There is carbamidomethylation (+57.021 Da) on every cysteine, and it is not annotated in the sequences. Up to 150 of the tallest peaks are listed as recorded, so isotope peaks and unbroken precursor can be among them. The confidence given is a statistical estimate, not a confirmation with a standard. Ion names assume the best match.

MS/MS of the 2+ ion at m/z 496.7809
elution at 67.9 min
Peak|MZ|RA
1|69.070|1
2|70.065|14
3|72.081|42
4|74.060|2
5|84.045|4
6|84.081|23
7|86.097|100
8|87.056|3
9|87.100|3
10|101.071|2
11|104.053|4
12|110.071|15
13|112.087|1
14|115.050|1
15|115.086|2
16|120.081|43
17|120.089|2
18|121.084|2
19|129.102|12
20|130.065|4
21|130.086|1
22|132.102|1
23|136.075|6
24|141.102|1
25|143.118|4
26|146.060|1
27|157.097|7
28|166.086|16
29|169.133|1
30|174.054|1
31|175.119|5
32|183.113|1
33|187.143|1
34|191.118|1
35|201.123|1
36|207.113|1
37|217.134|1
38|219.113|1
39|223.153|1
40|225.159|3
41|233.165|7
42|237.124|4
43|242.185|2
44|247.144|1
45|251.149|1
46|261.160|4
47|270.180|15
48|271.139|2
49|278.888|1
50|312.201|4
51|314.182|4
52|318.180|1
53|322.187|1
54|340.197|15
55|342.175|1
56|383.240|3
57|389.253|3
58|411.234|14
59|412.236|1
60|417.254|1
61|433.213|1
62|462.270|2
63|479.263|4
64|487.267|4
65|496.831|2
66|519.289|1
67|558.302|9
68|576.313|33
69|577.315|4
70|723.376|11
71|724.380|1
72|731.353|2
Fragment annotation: y1 = 166.086, y2 = 237.124, y3 = 479.263, y4 = 576.313, y5 = 723.376, b2 = 157.097, b3 = 270.180, b4 = 417.254, y2-H2O = 219.113, y4-H2O = 558.302, a2 = 129.102, a3 = 242.185, a4 = 389.253, int. IF-CO = 233.165, int. IF = 261.160, int. PK(gg)-CO = 312.201, int. K(gg)A = 314.182, int. GIF = 318.180, int. PK(gg) = 340.197, int. PK(gg)A = 411.234, int. FPK(gg) = 487.267, P immonium = 70.065, V immonium = 72.081, L/I immonium = 86.097, F immonium = 120.081, L/I immonium iso1 = 87.100, F immonium iso1 = 121.084, int. PK(gg)A iso1 = 412.236, y4 iso1 = 577.315, y5 iso1 = 724.380
Peptide: VGIFPK(gg)AF - 99%
PTMs: a diglycine remnant of ubiquitin on K6
Mass error: -1.9 ppm
Explained intensity: 77%
Backbone bonds with an ion: 6 of 7
Protein match: Neutrophil cytosol factor 2 (Ncf2, O70145)
Organism: Mus musculus
Observed mass: 991.547 Da
Cleavage: one end was not made by the enzyme
Residues whose order the peaks leave open: V1-G2

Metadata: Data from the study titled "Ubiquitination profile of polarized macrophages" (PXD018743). The sample originates from Mus musculus. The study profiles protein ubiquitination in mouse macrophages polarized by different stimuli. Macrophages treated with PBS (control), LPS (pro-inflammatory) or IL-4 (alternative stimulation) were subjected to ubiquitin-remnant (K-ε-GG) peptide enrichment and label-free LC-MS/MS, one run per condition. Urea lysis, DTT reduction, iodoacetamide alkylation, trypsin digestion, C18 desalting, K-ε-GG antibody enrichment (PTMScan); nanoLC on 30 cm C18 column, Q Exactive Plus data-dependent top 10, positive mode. The sample: material: macrophages; treatment: lipopolysaccharide; extract: K-ε-GG ubiquitin remnant peptide enrichment. Proteins were subjected to digestion with trypsin. Fragmentation was done with HCD.